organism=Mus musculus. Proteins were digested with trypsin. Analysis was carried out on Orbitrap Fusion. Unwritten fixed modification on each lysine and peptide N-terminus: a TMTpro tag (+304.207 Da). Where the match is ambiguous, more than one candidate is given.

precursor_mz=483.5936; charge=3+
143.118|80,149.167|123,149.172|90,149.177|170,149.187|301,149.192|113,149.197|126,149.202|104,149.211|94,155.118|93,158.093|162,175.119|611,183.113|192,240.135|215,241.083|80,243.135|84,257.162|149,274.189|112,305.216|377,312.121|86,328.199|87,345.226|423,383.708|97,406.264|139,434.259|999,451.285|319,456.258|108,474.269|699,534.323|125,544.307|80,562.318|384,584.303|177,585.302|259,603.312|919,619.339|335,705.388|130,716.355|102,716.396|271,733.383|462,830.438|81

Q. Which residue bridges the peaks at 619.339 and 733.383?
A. Spacing 114.044 -> asparagine (N), residue mass 114.043.

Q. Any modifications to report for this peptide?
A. The answer is no.

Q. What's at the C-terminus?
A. Residue: arginine (R).

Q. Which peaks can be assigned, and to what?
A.
434.259	b_1
603.312	y_5
474.269	y_4
175.119	y_1
733.383	b_4
345.226	y_3
562.318	b_2
305.216	intact tag
619.339	b_3
716.396	y_6
585.302	y_5-H2O
158.093	y_1-NH3
257.162	y_2-NH3
406.264	a_1
705.388	a_4
534.323	a_2
274.189	y_2
456.258	y_4-H2O
716.355	b_4-NH3
328.199	y_3-NH3
243.135	internal IE
830.438	y_7
544.307	b_2-H2O

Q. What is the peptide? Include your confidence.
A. EQGNIEEAVR (99%)